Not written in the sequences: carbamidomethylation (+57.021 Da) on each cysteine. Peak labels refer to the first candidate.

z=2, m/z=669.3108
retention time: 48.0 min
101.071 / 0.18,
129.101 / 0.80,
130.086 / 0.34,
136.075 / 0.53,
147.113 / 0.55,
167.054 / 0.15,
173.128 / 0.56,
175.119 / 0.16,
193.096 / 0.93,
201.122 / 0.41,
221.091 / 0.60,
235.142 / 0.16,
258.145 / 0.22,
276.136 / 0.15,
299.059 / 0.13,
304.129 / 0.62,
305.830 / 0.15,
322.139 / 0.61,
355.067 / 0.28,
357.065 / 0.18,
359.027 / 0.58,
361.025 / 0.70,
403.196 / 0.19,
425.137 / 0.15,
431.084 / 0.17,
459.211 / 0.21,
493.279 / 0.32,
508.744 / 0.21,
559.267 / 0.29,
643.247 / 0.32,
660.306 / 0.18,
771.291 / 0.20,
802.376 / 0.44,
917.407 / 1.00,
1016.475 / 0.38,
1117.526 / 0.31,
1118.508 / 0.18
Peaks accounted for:
m/z 101.071: immonium Q
m/z 129.101: y1-H2O
m/z 130.086: y1-NH3
m/z 136.075: immonium Y
m/z 147.113: y1
m/z 173.128: int(TV-CO)
m/z 193.096: a2
m/z 201.122: int(TV)
m/z 221.091: b2
m/z 258.145: y2-NH3
m/z 304.129: b3-H2O
m/z 322.139: b3
m/z 403.196: b4-H2O
m/z 459.211: y8^2
m/z 493.279: y4
m/z 508.744: y9^2
m/z 559.267: y10^2
m/z 660.306: prec-H2O^2
m/z 802.376: y7
m/z 917.407: y8
m/z 1016.475: y9
m/z 1117.526: y10
Sequences that fit:
#1 GYTVDGHDFAQK, 0.99
Matched intensity: 73%
Bonds covered: 6 of 11
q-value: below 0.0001
Protein match: UDP-N-acetylmuramoyl-L-alanyl-D-glutamate--2,6-diaminopimelate ligase (murE, A0ABN3Z842)

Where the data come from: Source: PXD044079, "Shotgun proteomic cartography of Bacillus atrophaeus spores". The sample was prepared from Bacillus atrophaeus ATCC 9372. Sample details: strain: ATCC 9372; material: spores; extract: SDS-PAGE single band, trypsin digest. Digested with trypsin. Spectra were acquired on Q Exactive HF.